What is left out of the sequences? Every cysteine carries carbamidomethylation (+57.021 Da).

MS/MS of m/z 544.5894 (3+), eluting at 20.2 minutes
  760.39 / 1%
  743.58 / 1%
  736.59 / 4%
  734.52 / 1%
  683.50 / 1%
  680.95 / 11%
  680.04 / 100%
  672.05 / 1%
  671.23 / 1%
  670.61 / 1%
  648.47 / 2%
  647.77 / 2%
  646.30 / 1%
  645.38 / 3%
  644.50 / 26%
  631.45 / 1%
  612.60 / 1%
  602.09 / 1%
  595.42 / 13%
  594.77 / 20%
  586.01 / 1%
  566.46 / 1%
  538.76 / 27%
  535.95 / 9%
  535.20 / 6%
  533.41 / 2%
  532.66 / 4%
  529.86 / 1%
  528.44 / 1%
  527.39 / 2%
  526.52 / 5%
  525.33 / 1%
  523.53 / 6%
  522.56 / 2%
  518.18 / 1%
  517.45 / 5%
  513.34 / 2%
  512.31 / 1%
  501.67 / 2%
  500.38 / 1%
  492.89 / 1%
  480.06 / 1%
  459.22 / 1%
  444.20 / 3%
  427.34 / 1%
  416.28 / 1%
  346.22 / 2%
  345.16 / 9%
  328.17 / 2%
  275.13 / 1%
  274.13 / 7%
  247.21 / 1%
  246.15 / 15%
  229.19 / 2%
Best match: CLAVGM[Oxidation]SHNEELQK
Confidence: 0.99
Close rivals: none found
Modified residues: oxidation on M6
Calculated mass: 1630.7443 Da
Precursor error: +1.3 ppm
Matched intensity: 67%
Bonds covered: 6 of 13
Observed mass: 1630.746 Da
Residues whose order the peaks leave open: G5-M6, S7-E10, E11-K14
Fragment matches: 517.45 y4 | 594.77 y10²⁺ | 644.50 y11²⁺ | 680.04 y12²⁺ | 736.59 y13²⁺ | 274.13 b2 | 345.16 b3 | 444.20 b4 | 648.47 b6 | 246.15 a2 | 538.76 p-H2O³⁺

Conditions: The sample: run type: standard; material: synthetic tryptic peptide pool. How were the spectra acquired? On Orbitrap Fusion ETD, using CID. MS2 resolution: low (0.5 m/z tolerance). These are synthetic peptides, not a digest.